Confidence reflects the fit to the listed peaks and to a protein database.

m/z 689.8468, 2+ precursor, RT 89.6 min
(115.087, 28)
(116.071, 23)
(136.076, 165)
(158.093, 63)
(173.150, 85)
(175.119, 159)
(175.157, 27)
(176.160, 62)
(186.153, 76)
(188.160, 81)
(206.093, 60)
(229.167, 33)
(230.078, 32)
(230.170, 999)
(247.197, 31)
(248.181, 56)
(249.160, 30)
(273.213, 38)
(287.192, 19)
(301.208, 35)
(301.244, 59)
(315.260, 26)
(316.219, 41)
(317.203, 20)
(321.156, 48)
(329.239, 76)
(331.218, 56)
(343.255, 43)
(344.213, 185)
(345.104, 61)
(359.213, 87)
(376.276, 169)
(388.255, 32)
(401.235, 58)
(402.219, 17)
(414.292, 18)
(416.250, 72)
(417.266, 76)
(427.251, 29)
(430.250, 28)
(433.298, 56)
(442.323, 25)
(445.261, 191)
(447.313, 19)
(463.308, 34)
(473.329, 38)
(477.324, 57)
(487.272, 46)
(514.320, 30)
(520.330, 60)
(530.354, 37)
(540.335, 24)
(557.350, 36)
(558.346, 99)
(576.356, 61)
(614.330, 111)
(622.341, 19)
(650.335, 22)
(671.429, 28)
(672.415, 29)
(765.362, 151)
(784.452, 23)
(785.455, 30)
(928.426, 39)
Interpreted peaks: 175.12 is y1; 614.33 is y4; 359.21 is b1; 430.25 is b2; 487.27 is b3; 650.34 is b4; 765.36 is b5; 928.43 is b6; 158.09 is y1-NH3; 321.16 is y2-NH3; 331.22 is a1; 622.34 is a4; 136.08 is Y immonium; 230.17 is tag ion
Proposed sequence: (tmt)-EAGYDYIYR (near certain)
Calculated monoisotopic mass: 1377.6768 Da
Precursor mass error: +1.6 ppm
Cleavages seen: 7 of 8
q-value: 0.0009
From protein: Monooxygenase FAD-binding protein (EMIHUDRAFT_467294, R1FKH0)
Residues: 74-82
Taxon: Emiliania huxleyi
Observed mass: 1377.679 Da

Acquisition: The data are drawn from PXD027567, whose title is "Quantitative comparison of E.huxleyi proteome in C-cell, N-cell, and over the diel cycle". The sample was obtained from Emiliania huxleyi. Digestion was done with trypsin. Run on Q Exactive HF, fragmented with HCD.